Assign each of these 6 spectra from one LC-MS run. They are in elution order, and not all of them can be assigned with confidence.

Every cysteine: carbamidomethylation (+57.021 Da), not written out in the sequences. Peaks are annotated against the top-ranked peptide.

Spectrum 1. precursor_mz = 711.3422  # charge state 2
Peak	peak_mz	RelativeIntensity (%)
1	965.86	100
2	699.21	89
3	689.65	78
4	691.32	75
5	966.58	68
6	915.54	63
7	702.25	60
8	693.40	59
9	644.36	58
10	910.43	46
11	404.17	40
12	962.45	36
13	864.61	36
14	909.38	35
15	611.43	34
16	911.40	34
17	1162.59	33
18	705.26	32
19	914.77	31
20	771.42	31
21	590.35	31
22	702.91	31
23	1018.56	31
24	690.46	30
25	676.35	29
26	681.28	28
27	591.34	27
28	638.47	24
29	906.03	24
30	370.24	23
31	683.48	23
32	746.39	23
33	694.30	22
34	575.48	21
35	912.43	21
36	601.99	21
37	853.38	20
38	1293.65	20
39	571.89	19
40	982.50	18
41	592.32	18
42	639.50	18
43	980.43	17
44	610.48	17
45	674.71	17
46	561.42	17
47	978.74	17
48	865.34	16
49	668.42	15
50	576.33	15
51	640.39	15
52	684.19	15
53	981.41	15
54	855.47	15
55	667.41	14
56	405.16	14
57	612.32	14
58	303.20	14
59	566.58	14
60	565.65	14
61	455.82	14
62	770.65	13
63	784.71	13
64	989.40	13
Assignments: 702.25 p-18^2, 404.17 y3, 962.45 y8, 1162.59 y10, 1018.56 b9, 676.35 b6, 638.47 b11^2 or y11-18^2, 746.39 y6, 1293.65 y11, 561.42 b5, 405.16 y3 isotope
Interpretation: KMTVTDQVN[Deamidated]CPK
Certainty: low, 55%
Also possible: -
Precursor neutral mass: 1420.670 Da

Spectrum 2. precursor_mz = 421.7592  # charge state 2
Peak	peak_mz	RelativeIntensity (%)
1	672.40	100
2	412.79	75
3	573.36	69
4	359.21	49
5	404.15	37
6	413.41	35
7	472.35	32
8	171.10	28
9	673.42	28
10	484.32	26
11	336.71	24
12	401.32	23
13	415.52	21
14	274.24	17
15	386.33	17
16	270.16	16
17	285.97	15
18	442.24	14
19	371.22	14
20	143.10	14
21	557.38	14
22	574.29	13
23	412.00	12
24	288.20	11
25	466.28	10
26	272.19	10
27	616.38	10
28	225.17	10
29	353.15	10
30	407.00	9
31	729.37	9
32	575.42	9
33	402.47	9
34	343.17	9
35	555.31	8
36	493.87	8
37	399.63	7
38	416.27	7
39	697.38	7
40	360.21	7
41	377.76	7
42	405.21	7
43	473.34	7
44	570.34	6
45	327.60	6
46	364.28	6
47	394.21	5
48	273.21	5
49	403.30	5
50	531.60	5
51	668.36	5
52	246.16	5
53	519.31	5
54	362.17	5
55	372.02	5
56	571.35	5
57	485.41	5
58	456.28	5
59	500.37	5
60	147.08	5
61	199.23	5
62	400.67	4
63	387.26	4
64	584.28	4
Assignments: 672.40 y6, 412.79 p-18^2, 573.36 y5, 359.21 y3, 472.35 y4, 171.10 b2, 673.42 y6 isotope, 484.32 b5, 336.71 y6^2, 270.16 b3, 371.22 b4, 143.10 a2, 574.29 y5 isotope, 466.28 b5-18, 272.19 y2, 353.15 b4-18, 729.37 y7, 555.31 y5-18, 360.21 y3 isotope, 473.34 y4 isotope, 668.36 b7, 571.35 b6, 485.41 b5 isotope, 456.28 a5
Interpretation: LGVTLSPR
Certainty: very high, 99%
Also possible: -
Calculated monoisotopic mass: 841.5022 Da
Mass error: +2.0 ppm
Matched intensity: 59%
Precursor neutral mass: 841.504 Da

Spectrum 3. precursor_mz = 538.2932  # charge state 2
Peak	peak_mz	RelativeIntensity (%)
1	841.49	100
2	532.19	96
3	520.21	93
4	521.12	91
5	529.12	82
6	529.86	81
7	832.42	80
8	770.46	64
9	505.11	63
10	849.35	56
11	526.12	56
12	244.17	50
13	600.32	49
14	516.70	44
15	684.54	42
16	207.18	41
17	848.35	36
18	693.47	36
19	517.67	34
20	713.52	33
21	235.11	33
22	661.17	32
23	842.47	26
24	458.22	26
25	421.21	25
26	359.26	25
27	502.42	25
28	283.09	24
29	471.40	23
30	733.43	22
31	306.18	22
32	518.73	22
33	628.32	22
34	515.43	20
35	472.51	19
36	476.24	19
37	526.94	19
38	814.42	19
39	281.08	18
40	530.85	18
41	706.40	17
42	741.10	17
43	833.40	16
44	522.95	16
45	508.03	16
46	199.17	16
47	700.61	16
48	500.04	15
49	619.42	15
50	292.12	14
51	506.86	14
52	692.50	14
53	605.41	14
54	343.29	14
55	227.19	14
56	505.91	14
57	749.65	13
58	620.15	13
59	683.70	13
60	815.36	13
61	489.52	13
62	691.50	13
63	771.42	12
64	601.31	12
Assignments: 841.49 y8, 529.12 p-18^2, 832.42 b8, 770.46 y7, 244.17 y2, 600.32 y5, 207.18 a2, 713.52 y6, 235.11 b2, 842.47 y8 isotope, 458.22 b5-18, 421.21 y8^2, 471.40 y4, 733.43 b7, 306.18 b3, 476.24 b5, 814.42 b8-18, 833.40 b8 isotope, 605.41 b6, 343.29 y3, 227.19 y2-17, 771.42 y7 isotope, 601.31 y5 isotope
Interpretation: SFAGLEQVPK
Certainty: very high, 99%
Also possible: -
Calculated monoisotopic mass: 1074.5710 Da
Mass error: +0.8 ppm
Matched intensity: 39%
Precursor neutral mass: 1074.572 Da

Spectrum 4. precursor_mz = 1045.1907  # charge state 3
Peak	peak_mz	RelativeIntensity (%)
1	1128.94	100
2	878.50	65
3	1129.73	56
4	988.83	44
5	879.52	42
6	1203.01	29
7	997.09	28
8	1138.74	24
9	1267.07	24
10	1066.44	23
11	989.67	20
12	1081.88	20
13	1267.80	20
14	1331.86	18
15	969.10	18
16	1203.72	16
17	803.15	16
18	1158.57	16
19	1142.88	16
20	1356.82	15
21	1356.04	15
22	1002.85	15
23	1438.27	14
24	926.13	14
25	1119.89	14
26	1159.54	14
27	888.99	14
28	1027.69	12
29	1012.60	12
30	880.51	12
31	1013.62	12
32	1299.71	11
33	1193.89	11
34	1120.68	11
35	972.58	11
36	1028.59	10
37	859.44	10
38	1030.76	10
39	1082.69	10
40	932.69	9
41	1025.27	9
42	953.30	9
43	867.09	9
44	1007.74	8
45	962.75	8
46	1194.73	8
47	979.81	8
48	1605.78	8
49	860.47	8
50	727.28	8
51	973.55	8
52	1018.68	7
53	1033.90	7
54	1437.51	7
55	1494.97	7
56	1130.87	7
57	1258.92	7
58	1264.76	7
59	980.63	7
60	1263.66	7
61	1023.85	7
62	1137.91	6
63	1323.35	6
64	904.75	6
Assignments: 1128.94 b20^2, 878.50 y7, 988.83 y17^2, 879.52 y7 isotope, 1203.01 y21^2, 1267.07 y22^2, 1081.88 y19^2, 803.15 y13^2, 1158.57 b10, 1356.04 b24^2, 1159.54 b10 isotope, 972.58 b8, 859.44 b7, 953.30 y16^2, 867.09 y14^2, 973.55 b8 isotope, 1437.51 b25^2, 1263.66 y10
Interpretation: VMELEKEIAN[Deamidated]ATAKPEDRNDPMLLYNK
Certainty: low, 55%
Also possible: VMELEKEIANATAKPEDRN[Deamidated]DPMLLYNK [very low, 35%]
Positional isomers that this scan does not fully resolve.
Precursor neutral mass: 3132.550 Da

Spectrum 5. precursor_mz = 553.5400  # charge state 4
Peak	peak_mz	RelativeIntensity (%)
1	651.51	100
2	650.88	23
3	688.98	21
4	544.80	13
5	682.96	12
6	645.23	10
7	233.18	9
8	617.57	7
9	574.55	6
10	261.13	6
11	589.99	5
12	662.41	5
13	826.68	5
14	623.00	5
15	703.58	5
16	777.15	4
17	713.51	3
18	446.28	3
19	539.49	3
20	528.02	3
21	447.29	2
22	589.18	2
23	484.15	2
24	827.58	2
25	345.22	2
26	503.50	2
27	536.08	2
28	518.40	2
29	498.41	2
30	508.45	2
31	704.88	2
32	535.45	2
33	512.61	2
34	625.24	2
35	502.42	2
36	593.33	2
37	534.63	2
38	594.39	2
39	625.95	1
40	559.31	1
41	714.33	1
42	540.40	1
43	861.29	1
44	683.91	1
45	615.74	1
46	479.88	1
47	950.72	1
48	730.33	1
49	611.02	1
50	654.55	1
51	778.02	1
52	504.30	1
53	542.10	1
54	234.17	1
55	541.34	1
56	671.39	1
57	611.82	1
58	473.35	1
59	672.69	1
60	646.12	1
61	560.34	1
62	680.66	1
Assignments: 650.88 b12-18^2, 688.98 y18^3 or b18^3, 682.96 y12^2, 645.23 y17-18^3, 233.18 a2, 574.55 y15^3, 261.13 b2, 589.99 y10^2, 539.49 y9^2
Interpretation: FLTEVEKN[Deamidated]ATALYHVEAFK
Certainty: high, 85%
Also possible: -
Calculated monoisotopic mass: 2210.1259 Da
Mass error: +2.2 ppm
Matched intensity: 31%
Precursor neutral mass: 2210.131 Da

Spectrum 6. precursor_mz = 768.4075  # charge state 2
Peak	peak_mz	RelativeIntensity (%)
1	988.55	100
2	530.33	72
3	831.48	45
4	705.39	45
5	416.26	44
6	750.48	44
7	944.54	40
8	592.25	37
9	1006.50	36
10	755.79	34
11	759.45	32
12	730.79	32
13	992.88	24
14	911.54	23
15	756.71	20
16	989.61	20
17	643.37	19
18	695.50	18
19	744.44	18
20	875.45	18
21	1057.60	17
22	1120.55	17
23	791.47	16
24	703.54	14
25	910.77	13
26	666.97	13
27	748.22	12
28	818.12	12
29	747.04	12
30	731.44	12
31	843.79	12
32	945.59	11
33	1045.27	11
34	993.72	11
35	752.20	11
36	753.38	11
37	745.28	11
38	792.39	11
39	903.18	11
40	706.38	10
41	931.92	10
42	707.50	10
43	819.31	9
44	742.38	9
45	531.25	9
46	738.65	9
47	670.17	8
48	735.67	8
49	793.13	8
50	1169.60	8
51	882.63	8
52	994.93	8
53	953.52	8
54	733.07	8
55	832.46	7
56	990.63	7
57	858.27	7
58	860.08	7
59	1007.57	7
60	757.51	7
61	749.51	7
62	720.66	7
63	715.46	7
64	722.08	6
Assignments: 988.55 b9-18, 530.33 y5, 831.48 y8, 705.39 b6, 416.26 y4, 944.54 y9, 592.25 b5, 1006.50 b9, 759.45 p-18^2, 989.61 b9-18 isotope, 643.37 y6, 744.44 y7, 875.45 b8-18, 1057.60 y10, 1120.55 b10, 703.54 y13^2, 945.59 y9 isotope, 745.28 y7 isotope, 706.38 b6 isotope, 531.25 y5 isotope, 832.46 y8 isotope, 1007.57 b9 isotope
Interpretation: [Carbamyl]-SFSNIISTLNPTAK
Certainty: high, 90%
Also possible: -
Calculated monoisotopic mass: 1534.7991 Da
Mass error: +0.9 ppm
Matched intensity: 54%
Precursor neutral mass: 1534.800 Da

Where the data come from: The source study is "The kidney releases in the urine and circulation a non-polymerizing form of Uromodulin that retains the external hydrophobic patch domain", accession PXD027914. The sample was obtained from Homo sapiens. Sample details: method: Orbitrap Fusion Lumos, trypsin digest, CID. Protein digestion was performed with trypsin. Fragmentation = CID. Expect fragment mass errors of up to 0.5 m/z.